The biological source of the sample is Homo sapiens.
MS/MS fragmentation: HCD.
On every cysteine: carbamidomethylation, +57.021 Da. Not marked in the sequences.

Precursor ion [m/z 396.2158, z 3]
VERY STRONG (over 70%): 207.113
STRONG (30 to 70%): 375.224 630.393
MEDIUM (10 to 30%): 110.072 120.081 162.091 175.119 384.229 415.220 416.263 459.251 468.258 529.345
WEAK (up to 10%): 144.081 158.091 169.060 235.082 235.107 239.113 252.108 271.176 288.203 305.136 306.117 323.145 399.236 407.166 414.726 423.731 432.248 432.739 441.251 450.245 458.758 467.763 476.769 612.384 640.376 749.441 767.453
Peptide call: SFANHTIQIR, 0.99
Modified residues: none
Formula: C52H83N17O15
Bond coverage: 8 of 9
Measured neutral mass: 1185.626 Da
Identified fragments:
m/z 110.072: imm H
m/z 120.081: imm F
m/z 158.091: y1-NH3
m/z 175.119: y1
m/z 207.113: a2
m/z 235.107: b2
m/z 239.113: internal-HT
m/z 252.108: internal-NH
m/z 271.176: y2-NH3
m/z 288.203: y2
m/z 323.145: internal-ANH
m/z 375.224: y6-H2O^2
m/z 384.229: y6^2
m/z 399.236: y3-NH3
m/z 416.263: y3
m/z 432.248: y7-H2O^2
m/z 432.739: y7-NH3^2
m/z 441.251: y7^2
m/z 467.763: y8-H2O^2
m/z 468.258: y8-NH3^2
m/z 476.769: y8^2
m/z 529.345: y4
m/z 612.384: y5-H2O
m/z 630.393: y5
m/z 749.441: y6-H2O
m/z 767.453: y6